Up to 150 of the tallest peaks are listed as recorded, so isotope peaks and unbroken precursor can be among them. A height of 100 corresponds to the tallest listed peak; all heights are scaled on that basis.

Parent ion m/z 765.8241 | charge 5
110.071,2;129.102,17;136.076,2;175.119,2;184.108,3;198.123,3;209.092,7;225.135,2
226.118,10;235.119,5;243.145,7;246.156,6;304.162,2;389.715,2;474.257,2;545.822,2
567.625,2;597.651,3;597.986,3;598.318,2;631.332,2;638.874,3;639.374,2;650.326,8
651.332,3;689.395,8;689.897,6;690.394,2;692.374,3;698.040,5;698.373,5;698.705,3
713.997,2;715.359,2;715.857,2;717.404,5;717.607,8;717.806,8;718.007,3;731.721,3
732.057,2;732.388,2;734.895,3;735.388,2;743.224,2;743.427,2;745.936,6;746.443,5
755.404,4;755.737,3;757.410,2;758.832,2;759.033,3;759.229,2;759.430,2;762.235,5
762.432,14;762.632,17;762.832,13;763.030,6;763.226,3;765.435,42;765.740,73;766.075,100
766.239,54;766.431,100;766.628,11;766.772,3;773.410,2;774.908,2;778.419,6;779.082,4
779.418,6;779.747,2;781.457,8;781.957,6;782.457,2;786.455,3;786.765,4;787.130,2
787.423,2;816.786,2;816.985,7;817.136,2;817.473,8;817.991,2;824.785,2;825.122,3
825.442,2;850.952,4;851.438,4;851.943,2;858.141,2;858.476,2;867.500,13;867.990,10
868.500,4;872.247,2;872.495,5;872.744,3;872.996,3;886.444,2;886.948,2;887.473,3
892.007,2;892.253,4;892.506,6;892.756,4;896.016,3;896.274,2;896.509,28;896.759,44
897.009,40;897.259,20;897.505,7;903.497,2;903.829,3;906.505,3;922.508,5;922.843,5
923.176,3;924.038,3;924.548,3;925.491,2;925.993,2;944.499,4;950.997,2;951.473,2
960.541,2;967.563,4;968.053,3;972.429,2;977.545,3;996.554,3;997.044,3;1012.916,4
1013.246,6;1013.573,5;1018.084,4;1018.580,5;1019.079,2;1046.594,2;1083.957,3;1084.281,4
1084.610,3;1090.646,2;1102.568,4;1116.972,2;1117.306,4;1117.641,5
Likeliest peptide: NKPHVNVGTIGHVDHGKTSLTAAITSVLAKKGFAEAR
ID confidence: almost certain
Formula: C168H278N52O50
Explained intensity: 22%
Backbone bonds with an ion: 22 of 36
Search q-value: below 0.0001
From protein: Elongation factor Tu (tuf, B2UQY9)
Location: 9-45
Organism: Akkermansia muciniphila
Marked peaks: y1 (175.119), y2 (246.156), y6 (650.326), y7 (778.419), y7++ (389.715), y8 (906.505), y9 (977.545), y10 (1090.646), y10++ (545.822), y12++ (638.874), y13++ (689.395), y14++ (745.936), y15++ (781.457), y16++ (816.985), y17++ (867.500), y18++ (924.038), y19++ (967.563), y20++ (1018.084), y23+++ (786.455), y24+++ (824.785), y26+++ (903.497), y27+++ (922.508), b2 (243.145), b9++ (474.257), b14++ (734.895), b17+++ (597.651), b18+++ (631.332), b20+++ (698.040), b21+++ (731.721), b22+++ (755.404), b23+++ (779.082), b24+++ (816.786), y9-NH3 (960.541), b2-H2O (225.135), b2-NH3 (226.118), b17-NH3++ (887.473), H immonium (110.071), b17+++ iso1 (597.986), b17+++ iso2 (598.318), y12++ iso1 (639.374), y6 iso1 (651.332), y13++ iso1 (689.897), y13++ iso2 (690.394), b20+++ iso1 (698.373), b20+++ iso2 (698.705), b21+++ iso1 (732.057), b21+++ iso2 (732.388), y14++ iso1 (746.443), b22+++ iso1 (755.737), b23+++ iso1 (779.418), b23+++ iso2 (779.747), y15++ iso1 (781.957), y15++ iso2 (782.457), y24+++ iso1 (825.122), y26+++ iso1 (903.829), y27+++ iso1 (922.843), y27+++ iso2 (923.176), y18++ iso1 (924.548), y20++ iso1 (1018.580), y20++ iso2 (1019.079)

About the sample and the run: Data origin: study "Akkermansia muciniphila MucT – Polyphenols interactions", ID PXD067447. In terms of species, the sample is from Akkermansia muciniphila ATCC BAA-835. Experimental condition: strain: MucT (ATCC BAA-835); material: cells; medium: basal medium; treatment: vehicle control; time: 21 h. Protein digestion was performed with trypsin. Note that the data were acquired on Orbitrap Exploris 480 with HCD fragmentation.